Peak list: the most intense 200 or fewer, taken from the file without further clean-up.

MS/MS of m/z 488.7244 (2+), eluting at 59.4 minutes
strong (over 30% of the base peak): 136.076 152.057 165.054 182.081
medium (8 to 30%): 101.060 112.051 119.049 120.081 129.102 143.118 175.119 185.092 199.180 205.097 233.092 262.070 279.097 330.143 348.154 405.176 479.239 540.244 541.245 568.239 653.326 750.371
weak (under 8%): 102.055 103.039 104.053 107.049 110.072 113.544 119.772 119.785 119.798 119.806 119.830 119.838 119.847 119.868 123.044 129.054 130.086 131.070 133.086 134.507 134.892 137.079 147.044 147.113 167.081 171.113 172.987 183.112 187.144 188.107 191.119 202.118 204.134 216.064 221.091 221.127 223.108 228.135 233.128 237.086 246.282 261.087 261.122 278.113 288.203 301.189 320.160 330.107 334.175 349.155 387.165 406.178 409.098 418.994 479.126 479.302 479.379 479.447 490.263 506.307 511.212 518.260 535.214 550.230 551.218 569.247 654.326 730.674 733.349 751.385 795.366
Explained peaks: 182.08 y1 +Y | 261.12 b2 +YP | 348.15 b3 +S | 511.21 b4 +Y | 568.24 b5 +G | 795.37 b7 +LN | 278.11 y2-18 | 279.10 y2-17 | 330.14 b3-18 | 550.23 b5-18 | 233.13 a2 | 320.16 a3 | 540.24 a5 | 334.18 int. YGL | 405.18 int. PSYG | 518.26 int. PSYGL | 136.08 imm Y | 137.08 imm Y M+1 | 349.16 b3 M+1 | 406.18 int. PSYG M+1 | 541.25 a5 M+1 | 569.25 b5 M+1
Putative peptide: YPSYGLNY, probability 95%
Modified residues: none | Calculated monoisotopic mass: 975.4338 Da | Mass error: +0.5 ppm | Bond coverage: 5 of 7 | Protein: Kappa-casein (CSN3, P02668) | Residues: 56-63 | Species: Bos taurus | Specificity: one end was not made by the enzyme

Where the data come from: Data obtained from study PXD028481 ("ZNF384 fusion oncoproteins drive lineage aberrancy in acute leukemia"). Species sampled: Homo sapiens. Conditions of this sample: extract: RIME chromatin immunoprecipitation. Protein digestion was performed with trypsin. How were the spectra acquired? On Q Exactive, using HCD.